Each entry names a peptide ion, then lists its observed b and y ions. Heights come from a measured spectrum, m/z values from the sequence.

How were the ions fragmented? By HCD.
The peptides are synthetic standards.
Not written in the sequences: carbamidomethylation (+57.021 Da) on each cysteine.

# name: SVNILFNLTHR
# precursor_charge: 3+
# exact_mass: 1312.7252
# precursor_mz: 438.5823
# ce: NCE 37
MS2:
901.514; 58.0% = b8
900.505; 79.0% = y7
788.430; 50.0% = b7
787.421; 100.0% = y6
640.353; 82.0% = y5
527.319; 9.0% = b5
526.310; 35.0% = y4
414.235; 15.0% = b4
413.226; 50.0% = y3
394.214; 11.0% = y6++
320.680; 4.0% = y5++
312.178; 29.0% = y2
301.151; 23.0% = b3
207.116; 3.0% = y3++
187.108; 50.0% = b2
175.119; 69.0% = y1
156.593; 3.0% = y2++

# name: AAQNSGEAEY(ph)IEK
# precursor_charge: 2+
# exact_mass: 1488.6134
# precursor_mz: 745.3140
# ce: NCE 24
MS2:
1343.515; 7.0% = b12
1219.488; 84.0% = y10
1214.473; 7.0% = b11
1105.445; 67.0% = y9
1101.388; 9.0% = b10
1018.413; 89.0% = y8
961.391; 12.0% = y7
858.359; 2.0% = b9
832.349; 59.0% = y6
761.312; 25.0% = y5
729.316; 3.0% = b8
709.795; 32.0% = y12++
674.277; 100.0% = y11++
658.279; 12.0% = b7
632.269; 20.0% = y4
610.248; 6.0% = y10++
553.226; 2.0% = y9++
529.237; 2.0% = b6
472.215; 32.0% = b5
389.239; 15.0% = y3
385.183; 27.0% = b4
276.155; 16.0% = y2
271.140; 31.0% = b3
147.113; 12.0% = y1
143.081; 14.0% = b2

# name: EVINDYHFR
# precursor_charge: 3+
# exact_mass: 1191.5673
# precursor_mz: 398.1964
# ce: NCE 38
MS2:
851.379; 65.0% = y6
737.337; 41.0% = y5
622.310; 81.0% = y4
459.246; 86.0% = y3
426.193; 9.0% = y6++
369.172; 12.0% = y5++
322.187; 80.0% = y2
311.658; 21.0% = y4++
230.127; 45.0% = y3++
229.118; 4.0% = b2
175.119; 100.0% = y1

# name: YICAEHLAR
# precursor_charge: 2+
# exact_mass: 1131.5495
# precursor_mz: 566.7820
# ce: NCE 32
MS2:
969.493; 6.0% = y8
856.409; 100.0% = y7
774.324; 1.0% = b6
696.379; 31.0% = y6
625.342; 16.0% = y5
496.299; 18.0% = y4
485.250; 14.0% = y8++
437.185; 6.0% = b3
428.708; 40.0% = y7++
359.240; 6.0% = y3
348.693; 2.0% = y6++
277.155; 12.0% = b2
246.156; 6.0% = y2
175.119; 6.0% = y1